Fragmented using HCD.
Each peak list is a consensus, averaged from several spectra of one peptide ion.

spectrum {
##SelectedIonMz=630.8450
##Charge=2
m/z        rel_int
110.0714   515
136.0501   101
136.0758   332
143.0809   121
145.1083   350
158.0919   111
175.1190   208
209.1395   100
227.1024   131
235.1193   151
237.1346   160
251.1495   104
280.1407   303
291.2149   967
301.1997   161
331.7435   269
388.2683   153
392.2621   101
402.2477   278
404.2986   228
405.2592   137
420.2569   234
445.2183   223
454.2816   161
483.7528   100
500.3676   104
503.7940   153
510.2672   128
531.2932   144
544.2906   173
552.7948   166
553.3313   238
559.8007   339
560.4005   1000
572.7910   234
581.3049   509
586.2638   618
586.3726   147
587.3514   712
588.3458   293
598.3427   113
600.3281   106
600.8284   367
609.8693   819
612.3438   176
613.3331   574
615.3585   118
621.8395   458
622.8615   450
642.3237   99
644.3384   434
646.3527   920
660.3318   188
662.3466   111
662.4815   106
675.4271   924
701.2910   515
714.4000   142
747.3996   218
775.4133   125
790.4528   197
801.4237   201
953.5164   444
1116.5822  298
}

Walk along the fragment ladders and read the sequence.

With m/z 630.8450 and charge 2+, the precursor has a neutral mass of 1259.675 Da.

Take water plus a proton (19.018) as the start and read the y series from the C-terminus:
y1 175.1190: +156.1012 = R
y3 560.4005: +385.2815 = possibly K(+144.10) + L/I (order not shown)
y4 675.4271: +115.0266 = D
y5 790.4528: +115.0257 = D
y6 953.5164: +163.0636 = Y
End of the y ladder to MH+: 307.17 = Y with the terminal +144.10

The b ladder begins at 1.007 (a proton) and is read from the N-terminus:
b 586.2638: +585.2565 = unidentified residues
b 701.2910: +115.0272 = D
What remains between the final b ion and the whole peptide (MH+, less water)? 541.38 = unidentified residues

So far the sequence reads (+144.10)-YYDD[gap 385.2815]R, with masses in place of the unread parts.

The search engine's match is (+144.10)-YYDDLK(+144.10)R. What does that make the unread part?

Gap 385.2815 -> LK(+144.10) (385.281)
The whole peptide comes to 1259.675 Da, against 1259.675 measured.

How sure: near certain, 99%
Identified fragments: {"136.08": "imm. Y", "145.11": "intact tag", "158.09": "y1-NH3", "175.12": "y1", "560.40": "y3", "586.26": "b3", "621.84": "parent-H2O 2+", "675.43": "y4", "701.29": "b4", "790.45": "y5", "953.52": "y6"}